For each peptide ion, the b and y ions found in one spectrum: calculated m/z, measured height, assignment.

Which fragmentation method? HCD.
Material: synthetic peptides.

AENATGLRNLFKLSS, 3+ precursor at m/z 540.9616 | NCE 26
<peaks>
106.05  58 y1
193.08  54 y2
201.09  764 b2
306.17  39 y3
315.13  186 b3
386.17  83 b4
434.26  70 y4
487.21  29 b5
539.32  27 y9^2+
567.84  212 y10^2+
581.33  51 y5
618.36  377 y11^2+
653.88  283 y12^2+
710.90  999 y13^2+
758.42  29 b14^2+
775.42  87 y14^2+
</peaks>

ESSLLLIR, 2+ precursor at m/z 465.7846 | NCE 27
<peaks>
175.12  205 y1
217.08  68 b2
257.69  19 y4^2+
288.20  392 y2
304.11  45 b3
314.23  36 y5^2+
357.75  10 y6^2+
401.29  940 y3
417.20  14 b4
514.37  999 y4
530.28  10 b5
627.46  171 y5
714.49  354 y6
801.52  69 y7
</peaks>

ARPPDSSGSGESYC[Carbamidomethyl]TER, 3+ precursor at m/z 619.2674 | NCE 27
<peaks>
175.12  90 y1
228.15  225 b2
283.12  63 y4^2+
304.16  54 y2
312.66  17 b6^2+
356.17  31 b7^2+
364.66  103 y5^2+
384.69  55 b8^2+
405.21  243 y3
408.17  107 y6^2+
428.20  204 b9^2+
456.71  126 b10^2+
472.69  20 y7^2+
501.20  36 y8^2+
521.23  181 b11^2+
537.28  112 b5
544.72  35 y9^2+
564.75  151 b12^2+
565.24  777 y4
573.23  31 y10^2+
616.75  13 y11^2+
624.31  108 b6
646.28  58 b13^2+
711.34  155 b7
726.30  18 b14^2+
728.30  529 y5
768.36  244 b8
814.83  149 y15^2+
815.34  999 y6
841.34  9 b16^2+
855.40  224 b9
912.42  214 b10
944.38  161 y7
1001.40  253 y8
1041.46  195 b11
1088.43  71 y9
1128.49  79 b12
1145.45  40 y10
1291.55  18 b13
</peaks>

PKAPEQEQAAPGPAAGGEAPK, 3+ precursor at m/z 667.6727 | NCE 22
<peaks>
147.11  6 y1
226.15  56 b2
244.17  22 y2
297.19  19 b3
315.20  12 y3
399.21  125 y9^2+
427.72  8 y10^2+
454.73  51 b8^2+
476.25  999 y11^2+
490.25  158 b9^2+
501.27  8 y5
511.77  173 y12^2+
523.29  12 b5
525.76  496 b10^2+
558.29  46 y6
574.29  45 b11^2+
602.80  72 b12^2+
629.33  27 y7
651.35  23 b6
686.85  20 b14^2+
700.36  8 y8
722.36  26 b15^2+
780.39  12 b7
797.42  71 y9
843.91  9 b18^2+
852.91  17 y18^2+
854.44  68 y10
879.43  12 b19^2+
888.43  8 y19^2+
908.45  12 b8
951.49  489 y11
952.48  223 y20^2+
979.48  41 b9
1022.53  30 y12
1050.52  268 b10
1204.60  21 b12
</peaks>

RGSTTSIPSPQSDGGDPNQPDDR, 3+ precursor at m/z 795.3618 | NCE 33
<peaks>
175.12  198 y1
290.15  382 y2
402.21  9 b4
405.17  34 y3
421.19  105 y7^2+
502.23  575 y4
590.29  302 b6
630.28  67 y5
703.37  749 b7
744.33  70 y6
749.31  125 y14^2+
841.38  999 y7
887.46  482 b9
956.41  48 y8
1013.43  38 y9
1070.45  167 y10
1112.57  61 b11
1185.48  93 y11
1272.51  188 y12
1314.63  54 b13
1400.57  28 y13
1428.67  10 b15
1497.62  32 y14
1543.70  82 b16
1584.65  12 y15
1681.70  15 y16
</peaks>